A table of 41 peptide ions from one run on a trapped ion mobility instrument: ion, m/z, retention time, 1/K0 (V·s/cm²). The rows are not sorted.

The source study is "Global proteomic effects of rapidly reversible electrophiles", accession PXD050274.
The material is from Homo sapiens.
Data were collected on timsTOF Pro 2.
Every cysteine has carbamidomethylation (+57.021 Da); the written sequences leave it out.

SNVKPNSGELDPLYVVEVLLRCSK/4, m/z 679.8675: 50.8 min, 1/K0 0.934
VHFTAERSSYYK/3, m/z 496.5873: 19.7 min, 1/K0 0.833
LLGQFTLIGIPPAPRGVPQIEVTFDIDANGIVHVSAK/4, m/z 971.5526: 52.0 min, 1/K0 1.199
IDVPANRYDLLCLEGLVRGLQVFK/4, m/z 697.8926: 50.4 min, 1/K0 0.935
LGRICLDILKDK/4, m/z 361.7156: 31.4 min, 1/K0 0.741
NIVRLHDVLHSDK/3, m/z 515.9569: 23.2 min, 1/K0 0.824
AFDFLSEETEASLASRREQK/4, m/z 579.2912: 33.4 min, 1/K0 0.816
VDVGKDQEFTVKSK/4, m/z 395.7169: 20.2 min, 1/K0 0.757
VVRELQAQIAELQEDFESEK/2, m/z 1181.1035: 42.4 min, 1/K0 1.265
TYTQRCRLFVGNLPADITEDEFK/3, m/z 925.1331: 36.6 min, 1/K0 0.943
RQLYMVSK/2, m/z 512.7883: 20.1 min, 1/K0 0.853
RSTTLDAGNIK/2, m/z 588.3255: 18.2 min, 1/K0 0.908
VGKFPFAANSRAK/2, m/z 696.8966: 22.0 min, 1/K0 1.046
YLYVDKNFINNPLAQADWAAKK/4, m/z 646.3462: 38.1 min, 1/K0 0.922
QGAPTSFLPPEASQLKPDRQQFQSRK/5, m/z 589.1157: 29.6 min, 1/K0 0.873
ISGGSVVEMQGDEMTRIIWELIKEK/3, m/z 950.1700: 51.7 min, 1/K0 1.158
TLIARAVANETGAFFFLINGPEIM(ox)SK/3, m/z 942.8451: 50.0 min, 1/K0 1.192
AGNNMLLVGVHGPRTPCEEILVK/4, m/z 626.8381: 33.2 min, 1/K0 0.861
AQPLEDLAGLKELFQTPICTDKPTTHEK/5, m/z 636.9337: 41.8 min, 1/K0 0.862
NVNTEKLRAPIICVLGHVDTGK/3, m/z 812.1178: 33.8 min, 1/K0 1.058
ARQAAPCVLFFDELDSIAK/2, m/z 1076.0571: 46.8 min, 1/K0 1.261
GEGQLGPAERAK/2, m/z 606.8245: 15.3 min, 1/K0 0.893
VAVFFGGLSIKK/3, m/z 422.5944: 35.6 min, 1/K0 0.767
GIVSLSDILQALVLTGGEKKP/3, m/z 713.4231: 54.5 min, 1/K0 0.973
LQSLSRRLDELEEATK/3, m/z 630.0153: 30.1 min, 1/K0 0.882
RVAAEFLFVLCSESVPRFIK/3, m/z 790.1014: 44.7 min, 1/K0 1.068
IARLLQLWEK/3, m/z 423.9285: 36.0 min, 1/K0 0.733
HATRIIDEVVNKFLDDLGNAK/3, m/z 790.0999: 45.2 min, 1/K0 0.986
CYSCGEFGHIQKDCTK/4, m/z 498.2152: 20.5 min, 1/K0 0.818
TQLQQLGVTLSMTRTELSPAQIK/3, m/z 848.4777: 39.7 min, 1/K0 1.103
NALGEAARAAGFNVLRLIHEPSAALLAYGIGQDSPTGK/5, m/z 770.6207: 49.4 min, 1/K0 1.025
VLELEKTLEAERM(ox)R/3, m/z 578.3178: 29.4 min, 1/K0 0.814
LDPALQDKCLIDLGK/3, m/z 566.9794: 33.5 min, 1/K0 0.788
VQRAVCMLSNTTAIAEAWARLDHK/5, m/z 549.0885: 39.8 min, 1/K0 0.837
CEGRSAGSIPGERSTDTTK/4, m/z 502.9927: 15.4 min, 1/K0 0.850
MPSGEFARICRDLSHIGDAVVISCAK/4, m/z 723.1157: 39.3 min, 1/K0 0.941
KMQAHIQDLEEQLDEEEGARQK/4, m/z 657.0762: 28.2 min, 1/K0 0.949
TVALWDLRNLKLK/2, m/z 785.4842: 37.6 min, 1/K0 1.064
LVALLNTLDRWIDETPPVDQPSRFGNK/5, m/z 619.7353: 46.5 min, 1/K0 0.899
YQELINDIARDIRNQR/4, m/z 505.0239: 35.1 min, 1/K0 0.805
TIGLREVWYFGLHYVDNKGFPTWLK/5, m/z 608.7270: 47.9 min, 1/K0 0.907